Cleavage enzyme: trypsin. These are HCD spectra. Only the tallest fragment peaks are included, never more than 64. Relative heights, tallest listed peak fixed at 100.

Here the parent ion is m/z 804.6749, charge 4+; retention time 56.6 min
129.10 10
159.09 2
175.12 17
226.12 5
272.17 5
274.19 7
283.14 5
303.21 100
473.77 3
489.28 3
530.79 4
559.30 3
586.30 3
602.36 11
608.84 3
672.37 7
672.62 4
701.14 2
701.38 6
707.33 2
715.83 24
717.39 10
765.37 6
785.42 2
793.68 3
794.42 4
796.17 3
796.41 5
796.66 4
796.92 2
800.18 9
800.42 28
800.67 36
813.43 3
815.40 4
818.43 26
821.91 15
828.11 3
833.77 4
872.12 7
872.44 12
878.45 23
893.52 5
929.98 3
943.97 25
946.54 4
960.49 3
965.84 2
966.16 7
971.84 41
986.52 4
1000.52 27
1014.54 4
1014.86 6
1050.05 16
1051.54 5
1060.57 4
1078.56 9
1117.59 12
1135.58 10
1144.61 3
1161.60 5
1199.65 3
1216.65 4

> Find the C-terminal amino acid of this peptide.
Arginine (R).

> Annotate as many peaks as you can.
- 175.12: y1 +R
- 303.21: y2 +K
- 489.28: y4 +AD
- 602.36: y5 +L
- 717.39: y6 +D
- 818.43: y7 +T
- 946.54: y8 +K
- 473.77: y8 2+
- 1060.57: y9 +N
- 530.79: y9 2+
- 1117.59: y10 +G
- 559.30: y10 2+
- 1216.65: y11 +V
- 608.84: y11 2+
- 893.52: y16 2+
- 586.30: b9 2+
- 715.83: b12 2+ +GSD
- 765.37: b13 2+ +V
- 821.91: b14 2+ +I
- 878.45: b15 2+ +I
- 943.97: b16 2+ +M
- 1000.52: b17 2+ +L
- 1050.05: b18 2+ +V
- 1078.56: b19 2+ +G
- 1135.58: b20 2+ +N
- 1199.65: b21 2+ +K
- 833.77: b22 3+ +T
- 872.12: b23 3+ +D
- 971.84: b26 3+ +LAD
- 1014.54: b27 3+ +K
- 707.33: b12-NH3 2+
- 272.17: a2
- 800.18: precursor-H2O 4+
- 800.42: precursor-NH3 4+
- 159.09: imm. W
- 800.67: precursor-NH3 4+ iso1
- 872.44: b23 3+ iso1

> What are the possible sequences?
WIDDVRTERGSDVIIMLVGNKTDLADKR (99%)